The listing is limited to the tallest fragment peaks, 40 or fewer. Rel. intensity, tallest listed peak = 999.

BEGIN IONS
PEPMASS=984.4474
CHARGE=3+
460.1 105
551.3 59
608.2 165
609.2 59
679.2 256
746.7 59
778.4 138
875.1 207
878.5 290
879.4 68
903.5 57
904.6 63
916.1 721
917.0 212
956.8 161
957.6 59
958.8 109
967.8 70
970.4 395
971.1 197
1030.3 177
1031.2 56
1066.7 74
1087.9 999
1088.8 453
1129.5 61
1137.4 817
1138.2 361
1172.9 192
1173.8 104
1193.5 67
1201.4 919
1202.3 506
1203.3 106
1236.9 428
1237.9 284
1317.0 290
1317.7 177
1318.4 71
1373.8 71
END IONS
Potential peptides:
1) [Carbamyl]-YLC[Carbamidomethyl]AGAVDFYNNLENFNVDKEAGER 0.40
Peak labels:
b4: 551.3
b5: 608.2
b5 13C: 609.2
b6: 679.2
b7: 778.4
y15(2+): 875.1
y8: 903.5
y24(3+): 916.1
y16(2+): 956.8
b16-18(2+): 958.8
b16(2+): 967.8
y17(2+): 1030.3
y18(2+): 1087.9
y19(2+): 1137.4
y20(2+): 1172.9
y21(2+): 1201.4
y22(2+): 1236.9
y23(2+): 1317.0
b11: 1317.7

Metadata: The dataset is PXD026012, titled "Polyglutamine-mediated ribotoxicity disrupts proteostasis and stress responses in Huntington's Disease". Organisms in this study: Homo sapiens and Mus musculus. Sample details: method: CID, ion trap MS/MS peak list (MaxQuant). The peptides result from digestion with trypsin. Low-resolution MS/MS; allow 0.5 m/z on fragment masses.